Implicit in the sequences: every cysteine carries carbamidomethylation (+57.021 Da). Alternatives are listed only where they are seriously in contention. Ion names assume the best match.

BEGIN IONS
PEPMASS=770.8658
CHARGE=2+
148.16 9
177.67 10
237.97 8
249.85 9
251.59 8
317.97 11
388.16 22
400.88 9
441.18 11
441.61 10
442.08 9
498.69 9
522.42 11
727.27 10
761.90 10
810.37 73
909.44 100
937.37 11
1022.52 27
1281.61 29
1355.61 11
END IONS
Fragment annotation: 810.37 y7, 909.44 y8, 1022.52 y9, 1281.61 y11, 388.16 b3
Best hit: VCQMIVSSENFAR
Conf.: highly likely, 90%
Modified residues: only the fixed ones | Elemental formula: C64H105N19O21S2 | Explained intensity: 62% | Taxon: Caenorhabditis elegans | Measured neutral mass: 1539.717 Da | Residues whose order the peaks leave open: V1-C2, S7-R13

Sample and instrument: Organism(s): Caenorhabditis elegans. Sample conditions: material: whole worm lysate, RNA bait pulldown; time: gravid adult; medium: NGM plates with E. coli HB101. Digestion was done with trypsin. Acquisition was done on Q Exactive. Processing: isotope clusters collapsed and converted to charge 1; other peaks left as measured.